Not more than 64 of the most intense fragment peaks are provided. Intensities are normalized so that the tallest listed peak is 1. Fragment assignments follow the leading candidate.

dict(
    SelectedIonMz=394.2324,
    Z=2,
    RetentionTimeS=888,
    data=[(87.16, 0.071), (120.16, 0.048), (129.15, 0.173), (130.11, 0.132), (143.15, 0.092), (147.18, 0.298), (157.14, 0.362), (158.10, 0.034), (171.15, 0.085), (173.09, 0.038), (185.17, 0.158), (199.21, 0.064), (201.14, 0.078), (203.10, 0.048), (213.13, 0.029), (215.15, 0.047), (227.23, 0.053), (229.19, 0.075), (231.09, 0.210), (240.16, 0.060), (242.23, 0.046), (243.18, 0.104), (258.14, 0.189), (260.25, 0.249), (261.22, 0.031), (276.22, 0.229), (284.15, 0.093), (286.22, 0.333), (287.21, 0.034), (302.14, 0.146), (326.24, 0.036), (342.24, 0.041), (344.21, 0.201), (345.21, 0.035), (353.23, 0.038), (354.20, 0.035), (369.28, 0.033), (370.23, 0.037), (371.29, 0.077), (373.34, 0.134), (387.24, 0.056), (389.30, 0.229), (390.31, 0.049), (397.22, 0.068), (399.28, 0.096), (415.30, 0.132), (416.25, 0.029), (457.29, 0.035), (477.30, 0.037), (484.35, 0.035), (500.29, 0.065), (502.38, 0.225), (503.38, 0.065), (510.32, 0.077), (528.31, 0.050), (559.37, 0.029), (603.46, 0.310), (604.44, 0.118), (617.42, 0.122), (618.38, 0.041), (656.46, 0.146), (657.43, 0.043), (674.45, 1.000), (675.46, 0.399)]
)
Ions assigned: 129.15 [y(1)-H2O]; 143.15 [a(2)]; 147.18 [y(1)]; 171.15 [b(2)]; 258.14 [a(3) or y(2)-H2O]; 276.22 [y(2)]; 286.22 [b(3)]; 389.30 [y(3)]; 390.31 [y(3) isotope]; 399.28 [b(4)]; 502.38 [y(4)]; 503.38 [y(4) isotope]; 617.42 [y(5)]; 618.38 [y(5) isotope]; 656.46 [y(6)-H2O]; 674.45 [y(6)]; 675.46 [y(6) isotope]
Ranking:
#1 LGDILEK (98%)
Mods: none
Elemental formula: C35H62N8O12
Backbone bonds with an ion: 6 of 6
Protein: NADH-quinone oxidoreductase, B subunit (Nmar_0277, A9A345)
Position in protein: 18-24
Organism: Nitrosopumilus maritimus
Order not fixed by the main ion series: none

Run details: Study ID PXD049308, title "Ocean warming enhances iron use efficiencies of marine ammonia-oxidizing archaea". Material from Nitrosopumilus maritimus SCM1 was analysed. Experimental condition: strain: SCM1; material: whole cells; medium: trace metal clean medium with 1 mM ammonia. The protease here was trypsin. MS/MS acquired on Orbitrap Fusion. MS2 resolution: low (0.5 m/z tolerance).